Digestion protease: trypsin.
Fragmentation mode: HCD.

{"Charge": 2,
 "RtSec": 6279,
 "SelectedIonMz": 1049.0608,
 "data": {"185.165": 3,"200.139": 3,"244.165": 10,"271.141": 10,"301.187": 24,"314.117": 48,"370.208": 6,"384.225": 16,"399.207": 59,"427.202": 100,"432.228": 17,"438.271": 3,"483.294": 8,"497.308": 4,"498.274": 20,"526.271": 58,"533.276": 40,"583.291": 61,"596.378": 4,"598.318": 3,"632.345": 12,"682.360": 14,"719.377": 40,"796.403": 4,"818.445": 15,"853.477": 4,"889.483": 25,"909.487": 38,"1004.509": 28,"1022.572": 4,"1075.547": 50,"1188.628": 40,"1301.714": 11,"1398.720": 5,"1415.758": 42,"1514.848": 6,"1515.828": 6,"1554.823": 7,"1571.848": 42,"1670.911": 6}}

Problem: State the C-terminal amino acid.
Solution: Lysine (K).

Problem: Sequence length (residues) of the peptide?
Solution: 21 amino acid residues.

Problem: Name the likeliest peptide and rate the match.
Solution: [Gln->pyro-Glu]-QAMLVGVNLLADAVSVTMGPK (0.99)

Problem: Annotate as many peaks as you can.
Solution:
y2	244.165
int(GVN)	271.141
y3	301.187
b3	314.117
int(VGVN)	370.208
int(GVNL)	384.225
a4	399.207
b4	427.202
y4	432.228
a5	498.274
b5	526.271
y5	533.276
b6	583.291
y6	632.345
b7	682.360
y7	719.377
b8	796.403
y8	818.445
y9	889.483
b9	909.487
y10	1004.509
b10	1022.572
y11	1075.547
y12	1188.628
y13	1301.714
y14-NH3	1398.720
y14	1415.758
y16-NH3	1554.823
y16	1571.848
y17	1670.911

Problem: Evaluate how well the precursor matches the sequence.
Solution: By calculation the m/z is 1049.0578, which means an error of +2.9 ppm.

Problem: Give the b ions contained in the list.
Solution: b3, b4, b5, b6, b7, b8, b9 and b10.

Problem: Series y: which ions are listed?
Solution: y2, y3, y4, y5, y6, y7, y8, y9, y10, y11, y12, y13, y14, y16 and y17.